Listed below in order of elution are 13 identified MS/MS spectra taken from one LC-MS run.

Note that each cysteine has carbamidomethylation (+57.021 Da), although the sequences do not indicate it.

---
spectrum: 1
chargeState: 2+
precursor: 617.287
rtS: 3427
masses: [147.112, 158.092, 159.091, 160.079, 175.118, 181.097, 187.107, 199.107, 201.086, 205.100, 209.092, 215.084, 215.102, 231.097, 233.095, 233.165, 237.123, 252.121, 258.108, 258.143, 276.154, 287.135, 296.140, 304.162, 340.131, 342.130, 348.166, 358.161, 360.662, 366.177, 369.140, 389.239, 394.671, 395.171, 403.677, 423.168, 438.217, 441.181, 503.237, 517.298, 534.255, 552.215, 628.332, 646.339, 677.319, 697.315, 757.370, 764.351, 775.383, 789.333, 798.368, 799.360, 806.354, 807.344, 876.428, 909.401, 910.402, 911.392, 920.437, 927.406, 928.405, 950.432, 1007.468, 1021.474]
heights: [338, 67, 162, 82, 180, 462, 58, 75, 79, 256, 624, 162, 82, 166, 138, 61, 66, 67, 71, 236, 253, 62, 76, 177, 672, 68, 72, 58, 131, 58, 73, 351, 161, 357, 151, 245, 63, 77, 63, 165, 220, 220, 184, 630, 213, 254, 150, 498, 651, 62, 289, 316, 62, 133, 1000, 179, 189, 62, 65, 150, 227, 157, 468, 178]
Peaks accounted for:
  147.112 y1 +K
  276.154 y2 +E
  389.239 y3 +L
  517.298 y4 +Q
  646.339 y5 +E
  775.383 y6 +E
  876.428 y7 +T
  1007.468 y8 +M
  258.143 y2-H2O
  628.332 y5-H2O
  757.370 y6-H2O
  209.092 b2-H2O
  340.131 b3-H2O
  441.181 b4-H2O
  199.107 a2
  205.100 internal-MT-CO
  215.084 internal-MT-H2O
  231.097 internal-TE
  233.095 internal-MT
  258.108 internal-EQ
Candidates:
1. EPMTEEQLEK (confident)
Further peaks fit a co-eluting peptide: HLDHSESLETYTEER (3+), giving y1 175.118, y2 304.162, b3 366.177, b4 503.237, y5 697.315, y7 927.406

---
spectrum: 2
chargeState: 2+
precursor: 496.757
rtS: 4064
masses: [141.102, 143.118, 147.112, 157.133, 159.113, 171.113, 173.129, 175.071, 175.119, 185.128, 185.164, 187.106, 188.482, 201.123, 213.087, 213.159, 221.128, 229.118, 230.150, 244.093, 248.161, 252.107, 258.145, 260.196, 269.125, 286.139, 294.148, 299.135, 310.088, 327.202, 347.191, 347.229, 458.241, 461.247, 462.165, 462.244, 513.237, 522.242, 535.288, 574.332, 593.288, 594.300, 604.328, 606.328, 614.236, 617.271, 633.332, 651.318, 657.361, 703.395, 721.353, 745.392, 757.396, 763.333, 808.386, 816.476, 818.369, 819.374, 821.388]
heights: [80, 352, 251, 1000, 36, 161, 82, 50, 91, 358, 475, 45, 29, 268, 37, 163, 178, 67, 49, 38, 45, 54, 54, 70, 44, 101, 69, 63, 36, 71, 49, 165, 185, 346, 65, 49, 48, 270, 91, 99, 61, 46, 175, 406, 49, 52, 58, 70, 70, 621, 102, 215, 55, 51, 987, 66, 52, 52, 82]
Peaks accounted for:
  147.112 y1 +K
  260.196 y2 +I
  347.229 y3 +S
  535.288 y5 +GM
  606.328 y6 +A
  721.353 y7 +D
  808.386 y8 +S
  185.128 b2 +AL
  157.133 a2
  173.129 internal-LS-CO
  201.123 internal-LS
  244.093 internal-DAG
Candidates:
1. ALSDAGMSIK (confident)

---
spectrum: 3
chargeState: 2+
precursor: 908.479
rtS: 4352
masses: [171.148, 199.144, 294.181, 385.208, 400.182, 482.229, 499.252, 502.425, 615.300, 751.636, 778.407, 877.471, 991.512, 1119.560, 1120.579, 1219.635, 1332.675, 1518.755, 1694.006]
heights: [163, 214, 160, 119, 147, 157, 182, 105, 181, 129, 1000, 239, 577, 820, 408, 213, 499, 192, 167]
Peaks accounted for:
  778.407 y8
  877.471 y9 +V
  991.512 y10 +N
  1119.560 y11 +Q
  1332.675 y13 +NV
  1518.755 y15 +GE
  199.144 b2 +VV
  171.148 a2
  385.208 internal-VVGE
  400.182 internal-VGEN
Candidates:
1. VVVGENVQNVGTSGTTVR (fairly confident)

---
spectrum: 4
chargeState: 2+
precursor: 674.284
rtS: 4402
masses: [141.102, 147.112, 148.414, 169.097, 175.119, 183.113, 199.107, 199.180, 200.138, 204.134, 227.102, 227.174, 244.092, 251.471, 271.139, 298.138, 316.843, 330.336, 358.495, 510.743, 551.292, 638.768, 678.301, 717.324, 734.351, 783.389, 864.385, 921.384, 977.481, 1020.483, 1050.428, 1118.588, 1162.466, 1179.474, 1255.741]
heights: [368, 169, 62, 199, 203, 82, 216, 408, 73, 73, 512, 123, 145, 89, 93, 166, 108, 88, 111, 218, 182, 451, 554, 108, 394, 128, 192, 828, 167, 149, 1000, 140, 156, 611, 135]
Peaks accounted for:
  175.119 y1 +R
  678.301 y5
  921.384 y8 +GAD
  1050.428 y9 +E
  1179.474 y10 +E
  638.768 y11(2+) +P
  169.097 b2 +AP
  298.138 b3 +E
  141.102 a2
  199.107 internal-PE-CO
  227.102 internal-PE
  244.092 internal-GAD
Candidates:
1. APEEGADGEMWR (confident)

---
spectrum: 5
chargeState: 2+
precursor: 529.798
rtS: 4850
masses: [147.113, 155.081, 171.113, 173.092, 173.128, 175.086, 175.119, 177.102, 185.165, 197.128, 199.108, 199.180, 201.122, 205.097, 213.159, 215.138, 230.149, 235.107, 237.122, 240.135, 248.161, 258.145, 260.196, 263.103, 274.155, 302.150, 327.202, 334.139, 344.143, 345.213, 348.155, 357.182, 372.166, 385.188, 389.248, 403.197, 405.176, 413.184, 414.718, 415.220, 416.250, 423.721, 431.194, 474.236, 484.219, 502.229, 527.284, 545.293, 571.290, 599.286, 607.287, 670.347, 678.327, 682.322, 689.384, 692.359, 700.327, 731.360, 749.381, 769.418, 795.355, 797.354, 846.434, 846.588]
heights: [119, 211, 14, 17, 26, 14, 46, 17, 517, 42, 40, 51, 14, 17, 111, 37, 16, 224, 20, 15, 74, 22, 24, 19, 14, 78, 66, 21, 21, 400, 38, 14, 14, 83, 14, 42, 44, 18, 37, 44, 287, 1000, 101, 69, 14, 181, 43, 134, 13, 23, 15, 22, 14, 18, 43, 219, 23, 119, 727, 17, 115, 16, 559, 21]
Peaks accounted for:
  147.113 y1 +K
  248.161 y2 +T
  345.213 y3 +P
  416.250 y4 +A
  545.293 y5 +E
  692.359 y6 +F
  749.381 y7 +G
  846.434 y8 +P
  423.721 y8(2+)
  213.159 b2 +LV
  230.149 y2-H2O
  327.202 y3-H2O
  527.284 y5-H2O
  414.718 y8-H2O(2+)
  185.165 a2
  155.081 internal-PG
  171.113 internal-PT-CO
  177.102 internal-GF-CO
  197.128 internal-VP
  199.108 internal-PT
  205.097 internal-GF
  302.150 internal-PGF
  334.139 internal-GFE
  348.155 internal-FEA
  405.176 internal-GFEA
  431.194 internal-PGFE
  502.229 internal-PGFEA
Candidates:
1. LVPGFEAPTK (confident)

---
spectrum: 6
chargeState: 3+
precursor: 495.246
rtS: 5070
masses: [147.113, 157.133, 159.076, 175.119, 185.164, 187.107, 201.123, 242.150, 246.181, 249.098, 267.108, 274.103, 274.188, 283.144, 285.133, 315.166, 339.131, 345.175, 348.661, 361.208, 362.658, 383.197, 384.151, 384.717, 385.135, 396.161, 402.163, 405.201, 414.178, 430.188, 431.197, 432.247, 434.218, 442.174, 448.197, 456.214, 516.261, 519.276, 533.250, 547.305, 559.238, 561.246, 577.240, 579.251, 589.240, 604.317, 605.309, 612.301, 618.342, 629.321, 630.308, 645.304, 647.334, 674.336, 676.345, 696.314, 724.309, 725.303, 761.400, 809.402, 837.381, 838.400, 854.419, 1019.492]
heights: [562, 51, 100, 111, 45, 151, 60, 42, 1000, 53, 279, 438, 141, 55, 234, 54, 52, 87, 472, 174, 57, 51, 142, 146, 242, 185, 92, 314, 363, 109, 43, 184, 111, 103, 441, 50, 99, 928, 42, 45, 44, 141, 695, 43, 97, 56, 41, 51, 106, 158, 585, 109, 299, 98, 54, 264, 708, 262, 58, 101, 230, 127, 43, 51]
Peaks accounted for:
  147.113 y1 +K
  246.181 y2 +V
  361.208 y3 +D
  432.247 y4 +A
  519.276 y5 +S
  647.334 y6 +Q
  448.197 b3 +YFH
  577.240 b4 +E
  724.309 b5 +F
  362.658 b5(2+)
  629.321 y6-H2O
  630.308 y6-NH3
  315.166 y6-H2O(2+)
  430.188 b3-H2O
  283.144 a2
  696.314 a5
  159.076 internal-SA
  242.150 internal-LQ
  249.098 internal-HE-H2O
  267.108 internal-HE
  274.103 internal-SAD
  285.133 internal-FH
  402.163 internal-QSAD
  414.178 internal-FHE
  561.246 internal-FHEF
Candidates:
1. YFHEFLQSADVK (confident)

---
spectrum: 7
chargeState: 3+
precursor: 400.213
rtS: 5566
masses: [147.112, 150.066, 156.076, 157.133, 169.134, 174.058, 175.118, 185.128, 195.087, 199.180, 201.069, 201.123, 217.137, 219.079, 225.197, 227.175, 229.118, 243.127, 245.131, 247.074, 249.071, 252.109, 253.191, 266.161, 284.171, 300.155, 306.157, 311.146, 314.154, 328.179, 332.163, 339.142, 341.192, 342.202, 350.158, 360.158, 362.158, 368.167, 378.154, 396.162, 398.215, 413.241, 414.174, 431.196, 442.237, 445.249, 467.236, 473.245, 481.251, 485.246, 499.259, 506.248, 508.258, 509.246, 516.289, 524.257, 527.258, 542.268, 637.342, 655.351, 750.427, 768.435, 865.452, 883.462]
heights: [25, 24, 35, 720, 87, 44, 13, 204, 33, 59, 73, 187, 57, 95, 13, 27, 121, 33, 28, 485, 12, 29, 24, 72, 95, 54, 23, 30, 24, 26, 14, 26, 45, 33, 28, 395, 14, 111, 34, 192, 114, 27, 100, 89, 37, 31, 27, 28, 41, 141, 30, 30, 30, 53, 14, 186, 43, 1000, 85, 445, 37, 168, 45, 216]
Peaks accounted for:
  147.112 y1 +K
  284.171 y2 +H
  341.192 y3 +G
  398.215 y4 +G
  485.246 y5 +S
  243.127 y5(2+)
  542.268 y6 +G
  655.351 y7 +L
  328.179 y7(2+)
  768.435 y8 +L
  883.462 y9 +D
  442.237 y9(2+)
  185.128 b2 +AL
  431.196 b4 +MD
  266.161 y2-H2O
  467.236 y5-H2O
  524.257 y6-H2O
  637.342 y7-H2O
  750.427 y8-H2O
  865.452 y9-H2O
  157.133 a2
  195.087 internal-GH
  199.180 internal-LL-CO
  201.123 internal-DL-CO
  217.137 internal-LM-CO
  219.079 internal-MD-CO
  227.175 internal-LL
  229.118 internal-DL
  245.131 internal-LM
  247.074 internal-MD
  252.109 internal-GGH
  339.142 internal-SGGH
  342.202 internal-DLL
  360.158 internal-LMD
  473.245 internal-LMDL
Candidates:
1. ALMDLLGSGGHK (confident)

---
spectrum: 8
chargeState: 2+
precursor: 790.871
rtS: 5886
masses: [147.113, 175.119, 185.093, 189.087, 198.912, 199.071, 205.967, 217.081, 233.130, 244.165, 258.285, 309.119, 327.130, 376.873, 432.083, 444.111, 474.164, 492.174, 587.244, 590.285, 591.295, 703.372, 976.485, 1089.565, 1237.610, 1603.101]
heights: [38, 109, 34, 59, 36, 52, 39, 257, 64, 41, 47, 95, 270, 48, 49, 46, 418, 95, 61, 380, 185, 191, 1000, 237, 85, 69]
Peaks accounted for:
  175.119 y1 +R
  590.285 y6
  703.372 y7 +L
  976.485 y9 +WS
  1089.565 y10 +I
  217.081 b2 +ES
  492.174 b4 +QM[Oxidation]
  199.071 b2-H2O
  327.130 b3-H2O
  474.164 b4-H2O
  587.244 b5-H2O
  189.087 a2
Candidates:
1. ESQM[Oxidation]IWSLGASAER (fairly confident)

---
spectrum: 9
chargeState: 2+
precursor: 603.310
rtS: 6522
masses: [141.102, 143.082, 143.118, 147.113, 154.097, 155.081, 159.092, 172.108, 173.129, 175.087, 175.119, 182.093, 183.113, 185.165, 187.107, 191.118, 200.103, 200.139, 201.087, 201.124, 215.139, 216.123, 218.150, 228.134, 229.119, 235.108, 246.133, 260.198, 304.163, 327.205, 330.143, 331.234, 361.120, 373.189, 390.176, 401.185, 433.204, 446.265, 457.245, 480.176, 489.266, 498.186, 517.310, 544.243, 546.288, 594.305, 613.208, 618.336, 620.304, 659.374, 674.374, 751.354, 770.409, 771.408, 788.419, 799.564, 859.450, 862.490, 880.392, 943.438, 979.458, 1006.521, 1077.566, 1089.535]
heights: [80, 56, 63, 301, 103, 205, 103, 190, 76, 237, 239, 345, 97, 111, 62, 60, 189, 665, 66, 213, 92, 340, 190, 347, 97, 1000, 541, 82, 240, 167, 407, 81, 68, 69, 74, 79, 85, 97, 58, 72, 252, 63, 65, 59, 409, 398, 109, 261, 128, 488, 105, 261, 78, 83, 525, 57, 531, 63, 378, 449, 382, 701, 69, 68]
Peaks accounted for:
  175.119 y1 +R
  304.163 y2 +E
  433.204 y3 +E
  546.288 y4 +L
  659.374 y5 +L
  788.419 y6 +E
  859.450 y7 +A
  1006.521 y8 +F
  1077.566 y9 +A
  200.103 b2 +QA
  770.409 y6-H2O
  182.093 b2-H2O
  330.143 b3-NH3
  401.185 b4-NH3
  172.108 a2
  594.305 p-H2O(2+)
Candidates:
1. QAFAELLEER (confident)

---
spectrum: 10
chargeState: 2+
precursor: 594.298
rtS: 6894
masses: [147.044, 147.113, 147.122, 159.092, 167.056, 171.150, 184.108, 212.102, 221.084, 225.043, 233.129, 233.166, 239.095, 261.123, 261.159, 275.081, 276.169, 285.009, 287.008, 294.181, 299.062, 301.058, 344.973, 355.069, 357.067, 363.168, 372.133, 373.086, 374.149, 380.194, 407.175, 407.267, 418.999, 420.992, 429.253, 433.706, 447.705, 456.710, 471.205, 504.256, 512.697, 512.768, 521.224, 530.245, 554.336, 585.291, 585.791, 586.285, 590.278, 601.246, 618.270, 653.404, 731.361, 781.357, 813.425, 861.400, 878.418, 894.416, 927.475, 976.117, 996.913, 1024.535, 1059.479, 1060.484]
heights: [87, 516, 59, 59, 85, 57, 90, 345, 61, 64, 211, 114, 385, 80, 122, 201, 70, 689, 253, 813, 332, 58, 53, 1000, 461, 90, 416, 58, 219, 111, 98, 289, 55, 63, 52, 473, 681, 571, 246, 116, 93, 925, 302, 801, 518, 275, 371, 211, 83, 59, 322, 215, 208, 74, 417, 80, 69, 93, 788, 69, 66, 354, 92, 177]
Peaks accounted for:
  147.113 y1 +K
  294.181 y2 +F
  407.267 y3 +L
  554.336 y4 +F
  653.404 y5 +V
  813.425 y6 +C
  927.475 y7 +N
  1024.535 y8 +P
  512.768 y8(2+)
  261.123 b2 +YP
  894.416 b7
  276.169 y2-H2O
  504.256 y8-NH3(2+)
  233.129 a2
  585.291 p-H2O(2+)
  585.791 p-NH3(2+)
  372.133 internal-PNC
  374.149 internal-NCV
  407.175 internal-CVF
  471.205 internal-PNCV
  618.270 internal-PNCVF
Candidates:
1. YPNCVFLFK (confident)

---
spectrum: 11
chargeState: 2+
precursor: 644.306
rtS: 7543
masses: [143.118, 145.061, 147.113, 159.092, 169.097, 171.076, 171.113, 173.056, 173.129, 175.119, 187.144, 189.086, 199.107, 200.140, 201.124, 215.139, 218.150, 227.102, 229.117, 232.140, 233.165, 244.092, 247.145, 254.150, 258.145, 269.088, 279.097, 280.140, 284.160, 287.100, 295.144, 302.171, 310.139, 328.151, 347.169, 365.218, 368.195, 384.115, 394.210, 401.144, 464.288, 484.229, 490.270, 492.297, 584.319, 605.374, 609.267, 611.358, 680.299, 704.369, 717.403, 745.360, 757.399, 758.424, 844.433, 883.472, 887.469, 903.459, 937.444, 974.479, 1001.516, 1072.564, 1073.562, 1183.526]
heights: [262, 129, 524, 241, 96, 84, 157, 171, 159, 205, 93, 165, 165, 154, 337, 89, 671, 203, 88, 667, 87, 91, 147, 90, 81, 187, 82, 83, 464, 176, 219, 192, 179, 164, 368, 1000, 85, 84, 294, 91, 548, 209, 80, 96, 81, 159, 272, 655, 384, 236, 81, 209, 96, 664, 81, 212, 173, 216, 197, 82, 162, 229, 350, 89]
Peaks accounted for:
  147.113 y1 +K
  218.150 y2 +A
  365.218 y3 +F
  464.288 y4 +V
  611.358 y5 +F
  758.424 y6 +F
  887.469 y7 +E
  1001.516 y8 +N
  173.056 b2 +DG
  287.100 b3 +N
  401.144 b4 +N
  200.140 y2-H2O
  201.124 y2-NH3
  269.088 b3-H2O
  384.115 b4-NH3
  145.061 a2
Candidates:
1. DGNNEFFVFAK (confident)

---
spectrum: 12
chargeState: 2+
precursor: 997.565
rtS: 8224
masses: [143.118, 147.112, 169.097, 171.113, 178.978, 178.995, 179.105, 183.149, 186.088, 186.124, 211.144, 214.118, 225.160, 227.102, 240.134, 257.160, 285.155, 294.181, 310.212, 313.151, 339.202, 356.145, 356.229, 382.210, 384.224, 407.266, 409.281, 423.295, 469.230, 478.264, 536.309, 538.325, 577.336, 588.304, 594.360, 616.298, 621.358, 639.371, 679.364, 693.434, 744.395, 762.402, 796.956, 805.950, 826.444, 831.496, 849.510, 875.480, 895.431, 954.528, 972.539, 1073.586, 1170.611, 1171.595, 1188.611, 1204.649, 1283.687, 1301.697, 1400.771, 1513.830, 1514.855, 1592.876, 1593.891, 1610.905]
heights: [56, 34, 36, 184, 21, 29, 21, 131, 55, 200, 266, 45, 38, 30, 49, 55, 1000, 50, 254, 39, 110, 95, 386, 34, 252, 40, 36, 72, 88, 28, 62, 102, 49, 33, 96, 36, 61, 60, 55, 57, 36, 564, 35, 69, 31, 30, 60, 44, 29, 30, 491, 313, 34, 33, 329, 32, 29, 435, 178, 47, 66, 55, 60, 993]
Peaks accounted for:
  147.112 y1 +K
  294.181 y2 +F
  407.266 y3 +L
  536.309 y4 +E
  762.402 y6 +PE
  875.480 y7 +L
  972.539 y8 +P
  1073.586 y9 +T
  1188.611 y10 +D
  1301.697 y11 +L
  1400.771 y12 +V
  1610.905 y14 +PL
  805.950 y14(2+)
  171.113 b2 +VA
  285.155 b3 +N
  384.224 b4 +V
  594.360 b6 +PL
  693.434 b7 +V
  744.395 y6-H2O
  954.528 y8-H2O
  1170.611 y10-H2O
  1171.595 y10-NH3
  1283.687 y11-H2O
  1592.876 y14-H2O
  1593.891 y14-NH3
  796.956 y14-H2O(2+)
  577.336 b6-NH3
  143.118 a2
  257.160 a3
  356.229 a4
  183.149 internal-PL-CO
  186.088 internal-AN
  186.124 internal-NV-CO
  211.144 internal-PL
  214.118 internal-NV
  227.102 internal-PE
  310.212 internal-VPL
  356.145 internal-PEE
  382.210 internal-ANVP
  409.281 internal-VPLV
  423.295 internal-PLVL
  469.230 internal-LPEE
  538.325 internal-PLVLD
  616.298 internal-PEELF
  639.371 internal-PLVLDT
  679.364 internal-PLPEEL
Candidates:
1. VANVPLVLDTPLPEELFK (confident)

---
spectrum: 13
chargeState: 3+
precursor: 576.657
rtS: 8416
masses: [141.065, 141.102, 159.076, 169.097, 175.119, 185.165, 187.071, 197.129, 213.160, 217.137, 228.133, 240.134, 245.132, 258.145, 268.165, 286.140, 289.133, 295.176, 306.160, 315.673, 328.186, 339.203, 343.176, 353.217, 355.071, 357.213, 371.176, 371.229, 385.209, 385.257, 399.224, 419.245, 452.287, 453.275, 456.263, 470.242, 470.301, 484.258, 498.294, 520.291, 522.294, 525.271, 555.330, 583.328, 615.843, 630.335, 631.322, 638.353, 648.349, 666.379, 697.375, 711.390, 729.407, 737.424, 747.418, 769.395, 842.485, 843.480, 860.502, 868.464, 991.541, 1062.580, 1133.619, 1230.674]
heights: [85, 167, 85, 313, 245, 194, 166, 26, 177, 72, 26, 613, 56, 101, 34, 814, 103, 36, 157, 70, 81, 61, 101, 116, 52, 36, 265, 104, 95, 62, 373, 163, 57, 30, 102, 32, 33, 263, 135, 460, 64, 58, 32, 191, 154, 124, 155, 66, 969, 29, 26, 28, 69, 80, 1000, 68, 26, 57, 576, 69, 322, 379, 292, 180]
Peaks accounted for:
  175.119 y1 +R
  306.160 y2 +M
  419.245 y3 +I
  520.291 y4 +T
  648.349 y5 +Q
  747.418 y6 +V
  860.502 y7 +L
  991.541 y8 +M
  1062.580 y9 +A
  1133.619 y10 +A
  1230.674 y11 +P
  615.843 y11(2+)
  187.071 b2 +AD
  286.140 b3 +V
  399.224 b4 +I
  498.294 b5 +V
  666.379 b7 +PA
  737.424 b8 +A
  868.464 b9 +M
  289.133 y2-NH3
  630.335 y5-H2O
  631.322 y5-NH3
  315.673 y5-H2O(2+)
  729.407 y6-H2O
  842.485 y7-H2O
  843.480 y7-NH3
  159.076 a2
  258.145 a3
  371.229 a4
  141.102 internal-PA-CO
  169.097 internal-PA
  185.165 internal-VI-CO
  197.129 internal-VP
  213.160 internal-VI
  217.137 internal-ML-CO
  228.133 internal-VQ
  240.134 internal-PAA
  245.132 internal-ML
  268.165 internal-VPA
  328.186 internal-DVI
  339.203 internal-VPAA
  371.176 internal-PAAM
  484.258 internal-PAAML
  583.328 internal-PAAMLV
Candidates:
1. ADVIVPAAMLVQTIMR (confident)

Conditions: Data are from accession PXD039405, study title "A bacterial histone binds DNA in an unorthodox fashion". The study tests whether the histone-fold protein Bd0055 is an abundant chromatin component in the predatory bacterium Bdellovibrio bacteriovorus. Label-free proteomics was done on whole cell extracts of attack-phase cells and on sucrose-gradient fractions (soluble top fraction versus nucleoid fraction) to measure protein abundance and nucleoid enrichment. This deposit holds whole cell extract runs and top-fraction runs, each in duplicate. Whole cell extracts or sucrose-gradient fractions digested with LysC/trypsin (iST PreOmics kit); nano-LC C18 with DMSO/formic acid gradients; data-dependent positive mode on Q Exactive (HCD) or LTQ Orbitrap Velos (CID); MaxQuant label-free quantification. Conditions of this sample: organism: Bdellovibrio bacteriovorus; material: cells; extract: whole cell extract; method: Q Exactive, HCD, 120 min gradient. The proteins underwent trypsin digestion. MS/MS fragmentation: HCD.